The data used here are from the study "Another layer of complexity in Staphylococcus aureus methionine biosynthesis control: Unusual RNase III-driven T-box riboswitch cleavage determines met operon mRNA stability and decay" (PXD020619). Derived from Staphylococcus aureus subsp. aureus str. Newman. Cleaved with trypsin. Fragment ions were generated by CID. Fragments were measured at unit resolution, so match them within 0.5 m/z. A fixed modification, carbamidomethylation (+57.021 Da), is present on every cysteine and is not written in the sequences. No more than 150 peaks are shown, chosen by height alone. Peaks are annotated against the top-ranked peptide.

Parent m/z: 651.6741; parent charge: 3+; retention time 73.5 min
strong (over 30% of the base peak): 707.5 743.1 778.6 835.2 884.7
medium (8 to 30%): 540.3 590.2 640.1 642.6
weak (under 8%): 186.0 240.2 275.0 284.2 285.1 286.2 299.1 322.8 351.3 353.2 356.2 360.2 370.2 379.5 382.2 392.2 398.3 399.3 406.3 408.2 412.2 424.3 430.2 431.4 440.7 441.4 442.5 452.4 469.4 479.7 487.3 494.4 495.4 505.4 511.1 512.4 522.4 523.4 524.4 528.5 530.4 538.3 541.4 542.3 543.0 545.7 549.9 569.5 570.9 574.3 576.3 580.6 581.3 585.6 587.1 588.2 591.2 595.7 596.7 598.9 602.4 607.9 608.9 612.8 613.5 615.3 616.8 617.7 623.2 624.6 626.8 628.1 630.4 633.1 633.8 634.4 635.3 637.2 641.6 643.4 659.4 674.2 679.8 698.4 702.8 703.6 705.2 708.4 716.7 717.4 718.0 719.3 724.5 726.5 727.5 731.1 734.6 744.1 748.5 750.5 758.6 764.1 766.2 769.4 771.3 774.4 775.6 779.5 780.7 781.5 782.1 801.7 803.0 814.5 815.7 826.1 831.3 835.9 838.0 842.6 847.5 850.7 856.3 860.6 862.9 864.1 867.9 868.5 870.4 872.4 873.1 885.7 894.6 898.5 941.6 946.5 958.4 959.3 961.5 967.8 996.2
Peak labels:
- 530.4: y9^2+
- 587.1: y10^2+
- 630.4: y11^2+
- 707.5: y13^2+
- 743.1: y14^2+
- 778.6: y15^2+
- 835.2: y16^2+
- 884.7: y17^2+
- 590.2: y17^3+
- 186.0: b2
- 285.1: b3
- 398.3: b4
- 469.4: b5
- 540.3: b6
- 523.4: b6-NH3
- 399.3: b4 iso1
- 524.4: b6-NH3 iso1
- 541.4: b6 iso1
Interpretation: GQVLAAPGSITPHTEFKAE 99%
Calculated mass: 1952.0003 Da
Precursor mass error: +0.1 ppm
From protein: Elongation factor Tu (tuf, A6QEK0)
Residues: 290-308
Species: Staphylococcus aureus